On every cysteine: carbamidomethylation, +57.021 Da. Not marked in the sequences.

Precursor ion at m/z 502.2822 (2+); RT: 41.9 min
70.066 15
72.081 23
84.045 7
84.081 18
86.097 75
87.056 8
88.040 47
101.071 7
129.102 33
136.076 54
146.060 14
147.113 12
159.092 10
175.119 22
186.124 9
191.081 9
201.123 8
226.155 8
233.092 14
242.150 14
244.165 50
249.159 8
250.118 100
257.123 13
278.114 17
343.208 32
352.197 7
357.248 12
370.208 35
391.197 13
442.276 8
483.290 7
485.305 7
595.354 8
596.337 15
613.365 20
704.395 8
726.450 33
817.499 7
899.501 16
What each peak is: y1 +K at 147.113, y2 +P at 244.165, y3 +L at 357.248, y4 +Q at 485.305, y5 +Q at 613.365, y6 +I at 726.450, b2 +NY at 278.114, b3 +I at 391.197, y1-H2O at 129.102, y2-H2O at 226.155, y5-NH3 at 596.337, a1 at 87.056, a2 at 250.118, IQ internal at 242.150, QQ internal at 257.123, IQQ internal at 370.208, IQQL internal at 483.290, imm P at 70.066, imm Q-NH3 at 84.045, imm K-NH3 at 84.081, imm L/I at 86.097, imm Q at 101.071, imm Y at 136.076
Proposed peptides:
1. NYIQQLPK (confidence 99%)
Monoisotopic mass: 1002.5498 Da | Share of listed intensity explained: 70% | Precursor neutral mass: 1002.550 Da

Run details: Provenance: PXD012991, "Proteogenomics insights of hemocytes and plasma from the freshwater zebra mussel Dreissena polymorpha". The sample originates from Dreissena polymorpha. The proteins underwent trypsin digestion. The instrument in this experiment was Q Exactive.